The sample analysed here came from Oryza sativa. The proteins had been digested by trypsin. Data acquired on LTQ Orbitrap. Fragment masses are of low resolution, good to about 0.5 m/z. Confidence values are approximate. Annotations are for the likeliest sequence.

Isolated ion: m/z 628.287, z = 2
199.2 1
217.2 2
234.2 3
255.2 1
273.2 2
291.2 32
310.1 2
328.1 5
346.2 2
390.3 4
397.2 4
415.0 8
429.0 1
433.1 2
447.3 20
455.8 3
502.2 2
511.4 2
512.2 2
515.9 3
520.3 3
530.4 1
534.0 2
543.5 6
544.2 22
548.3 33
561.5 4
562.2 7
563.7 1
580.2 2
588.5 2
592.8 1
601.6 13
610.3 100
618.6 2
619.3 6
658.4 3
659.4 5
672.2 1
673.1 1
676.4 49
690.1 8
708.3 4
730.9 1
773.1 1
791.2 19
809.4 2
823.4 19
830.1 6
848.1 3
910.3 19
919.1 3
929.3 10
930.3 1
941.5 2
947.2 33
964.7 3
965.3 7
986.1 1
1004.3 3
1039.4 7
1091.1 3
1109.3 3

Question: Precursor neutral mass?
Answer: 1254.559 Da, found by subtracting 1.00728 from the m/z and multiplying the difference by 2.

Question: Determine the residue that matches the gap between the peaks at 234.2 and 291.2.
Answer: The peaks are 57.0 apart, matching glycine (G) with residue mass 57.0.

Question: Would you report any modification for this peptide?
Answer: No, nothing to report.

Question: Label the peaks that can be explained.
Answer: 676.4: y7; 548.3: y6; 947.2: b9-H2O; 291.2: y3; 447.3: y5; 823.4: y8; 910.3: y9; 791.2: b7-H2O; 690.1: b6-H2O; 415.0: b4-H2O; 965.3: b9; 1039.4: y10; 562.2: b5-H2O; 619.3: prec-H2O 2+; 328.1: b3-H2O; 390.3: y4; 708.3: b6; 658.4: y7-H2O; 1004.3: b10-H2O; 234.2: y2; 455.8: y9 2+; 520.3: y10 2+; 580.2: b5; 809.4: b7; 273.2: y3-H2O

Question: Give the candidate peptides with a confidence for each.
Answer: ESESFQTGVGSK
Conf.: very strong, 99%

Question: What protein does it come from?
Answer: Zinc finger CCCH domain-containing protein 14 (Os02g0194200, Q7F8R0), residues 24 to 35.

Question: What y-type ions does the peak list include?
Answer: y2, y3, y4, y5, y6, y7, y8, y9 and y10.

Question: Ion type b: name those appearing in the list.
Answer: b5, b6, b7 and b9.

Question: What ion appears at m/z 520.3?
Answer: At m/z 520.3 the ion is y10 2+, which denotes the last 10 residues (ESFQTGVGSK), charge 2+.